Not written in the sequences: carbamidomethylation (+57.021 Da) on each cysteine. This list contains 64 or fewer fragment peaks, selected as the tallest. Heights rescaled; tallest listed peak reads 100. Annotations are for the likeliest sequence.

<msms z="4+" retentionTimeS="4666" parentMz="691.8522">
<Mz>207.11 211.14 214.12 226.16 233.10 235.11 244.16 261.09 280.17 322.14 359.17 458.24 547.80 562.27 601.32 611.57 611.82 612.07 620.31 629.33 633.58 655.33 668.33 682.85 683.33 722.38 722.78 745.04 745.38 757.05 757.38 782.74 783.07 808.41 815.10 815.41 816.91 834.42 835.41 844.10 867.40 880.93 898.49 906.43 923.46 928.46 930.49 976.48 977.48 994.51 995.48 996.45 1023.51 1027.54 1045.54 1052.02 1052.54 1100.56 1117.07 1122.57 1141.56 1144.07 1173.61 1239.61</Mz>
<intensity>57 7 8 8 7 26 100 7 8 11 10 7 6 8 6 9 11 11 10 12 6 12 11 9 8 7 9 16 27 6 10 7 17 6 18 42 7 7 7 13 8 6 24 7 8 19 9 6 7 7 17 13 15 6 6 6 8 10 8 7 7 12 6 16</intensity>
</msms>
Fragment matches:
m/z 207.11: a2
m/z 211.14: int. PL
m/z 226.16: y2-H2O
m/z 235.11: b2
m/z 244.16: y2
m/z 322.14: b3
m/z 562.27: b11-NH3 2+
m/z 601.32: y5
m/z 611.57: y22 4+
m/z 611.82: y22 4+ M+1
m/z 612.07: y22 4+ M+2
m/z 620.31: y11 2+
m/z 655.33: b18 3+
m/z 745.04: y20 3+
m/z 745.38: y20 3+ M+1
m/z 782.74: y21 3+
m/z 783.07: y21 3+ M+1
m/z 815.10: y22 3+
m/z 844.10: y23 3+
m/z 898.49: y8
m/z 930.49: y16-H2O 2+
m/z 1117.07: y20 2+
m/z 1122.57: b11-H2O
m/z 1173.61: y21 2+
m/z 1239.61: y11
Best candidate: AYSPLGSPNRPWAKPEDPSLLEDPK
Posterior probability: 90%
Formula: C125H190N32O39 | Calculated mass: 2763.3868 Da | Mass error: -2.6 ppm | Share of listed intensity explained: 55% | Cleavages seen: 9 of 24 | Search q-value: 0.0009 | Observed mass: 2763.380 Da | Residues the ladder does not order: A1-Y2, G6-K14, P15-D17, S19-L20, L21-D23, P24-K25

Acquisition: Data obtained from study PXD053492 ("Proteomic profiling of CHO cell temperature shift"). Species sampled: Cricetulus griseus. Sample conditions: strain: CHO-K1 (monoclonal antibody producing); material: cells; medium: SFM-II; treatment: 37 °C (no shift). For digestion, trypsin was used. The instrument in this experiment was Orbitrap Eclipse; ions were fragmented by HCD.